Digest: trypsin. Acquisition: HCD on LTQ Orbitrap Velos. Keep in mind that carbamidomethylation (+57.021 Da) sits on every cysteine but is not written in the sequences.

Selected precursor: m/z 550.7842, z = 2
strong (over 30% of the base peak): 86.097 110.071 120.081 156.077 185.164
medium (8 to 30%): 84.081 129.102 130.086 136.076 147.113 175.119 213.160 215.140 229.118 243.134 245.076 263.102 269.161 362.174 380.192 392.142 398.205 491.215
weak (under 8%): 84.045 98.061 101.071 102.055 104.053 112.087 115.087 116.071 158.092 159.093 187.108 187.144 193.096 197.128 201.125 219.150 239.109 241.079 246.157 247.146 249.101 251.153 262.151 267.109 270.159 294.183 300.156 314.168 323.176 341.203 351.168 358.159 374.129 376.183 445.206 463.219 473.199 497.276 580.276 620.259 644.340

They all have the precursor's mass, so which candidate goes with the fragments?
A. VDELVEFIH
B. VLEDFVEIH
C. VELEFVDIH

Best fit: B
Match counts for b and y ions: 3 for A, 7 for B and 4 for C.

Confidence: confident
Annotated peaks: 86.097 (imm. L/I), 185.164 (a2), 156.077 (y1), 110.071 (imm. H), 120.081 (imm. F), 269.161 (y2), 213.160 (b2), 229.118 (int VE), 215.140 (int LE-CO), 491.215 (int EDFV), 380.192 (y6++), 245.076 (int ED), 263.102 (int DF), 362.174 (int DFV), 243.134 (int LE), 398.205 (y3), 251.153 (y2-H2O), 102.055 (imm. E), 84.045 (imm. E-H2O), 358.159 (int LED), 219.150 (int FV-CO), 247.146 (int FV), 497.276 (y4), 201.125 (int VE-CO), 644.340 (y5)